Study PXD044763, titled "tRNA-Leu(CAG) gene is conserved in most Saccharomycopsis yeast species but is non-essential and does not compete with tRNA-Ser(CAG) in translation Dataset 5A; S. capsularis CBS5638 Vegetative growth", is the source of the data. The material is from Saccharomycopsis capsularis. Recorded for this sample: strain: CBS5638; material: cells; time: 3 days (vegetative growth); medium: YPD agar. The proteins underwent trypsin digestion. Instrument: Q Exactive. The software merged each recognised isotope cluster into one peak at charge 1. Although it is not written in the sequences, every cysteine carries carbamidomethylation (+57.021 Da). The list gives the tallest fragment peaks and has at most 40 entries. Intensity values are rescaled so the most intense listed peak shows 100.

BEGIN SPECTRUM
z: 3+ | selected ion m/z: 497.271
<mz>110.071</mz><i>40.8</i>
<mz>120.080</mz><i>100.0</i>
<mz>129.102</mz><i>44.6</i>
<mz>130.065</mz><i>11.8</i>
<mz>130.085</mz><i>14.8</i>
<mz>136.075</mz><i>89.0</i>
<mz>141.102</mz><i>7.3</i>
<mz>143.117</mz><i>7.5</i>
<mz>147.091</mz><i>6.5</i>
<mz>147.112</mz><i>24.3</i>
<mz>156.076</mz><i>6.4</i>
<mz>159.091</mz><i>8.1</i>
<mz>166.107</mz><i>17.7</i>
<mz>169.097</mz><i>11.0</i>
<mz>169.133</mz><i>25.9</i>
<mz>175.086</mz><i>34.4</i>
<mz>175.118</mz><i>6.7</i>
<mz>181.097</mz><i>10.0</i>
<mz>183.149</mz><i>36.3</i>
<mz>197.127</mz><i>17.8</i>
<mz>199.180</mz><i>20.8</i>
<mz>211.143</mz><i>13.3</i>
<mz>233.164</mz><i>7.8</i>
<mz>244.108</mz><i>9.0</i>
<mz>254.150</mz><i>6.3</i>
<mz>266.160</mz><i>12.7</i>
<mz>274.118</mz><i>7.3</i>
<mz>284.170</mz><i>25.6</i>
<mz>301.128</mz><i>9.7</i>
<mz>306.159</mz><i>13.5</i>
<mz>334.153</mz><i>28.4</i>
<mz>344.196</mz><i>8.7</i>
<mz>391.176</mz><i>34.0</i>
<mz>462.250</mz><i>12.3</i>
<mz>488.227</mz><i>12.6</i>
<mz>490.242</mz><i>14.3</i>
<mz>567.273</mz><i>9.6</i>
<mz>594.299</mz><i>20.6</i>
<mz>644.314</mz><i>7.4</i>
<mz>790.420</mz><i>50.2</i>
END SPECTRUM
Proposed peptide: FWGVPIPVFYHK
Reliability: 0.99
Calculated mass: 1488.7918 Da
Observed mass: 1488.791 Da
Residues whose order the peaks leave open: F1-W2, P5-I6, P7-V8, F9-Y10
Assignments: 110.071 -> H immonium; 120.080 -> F immonium; 129.102 -> y1-H2O; 130.085 -> y1-NH3; 136.075 -> Y immonium; 147.112 -> y1; 159.091 -> W immonium; 169.133 -> internal VP-CO; 183.149 -> internal PI-CO; 197.127 -> internal VP; 211.143 -> internal PI; 244.108 -> internal WG; 254.150 -> internal GVP; 266.160 -> y2-H2O; 284.170 -> y2; 301.128 -> internal YH; 306.159 -> a2; 334.153 -> b2; 344.196 -> internal PVF; 391.176 -> b3; 462.250 -> a4; 490.242 -> b4; 594.299 -> y4; 644.314 -> internal PVFYH; 790.420 -> y6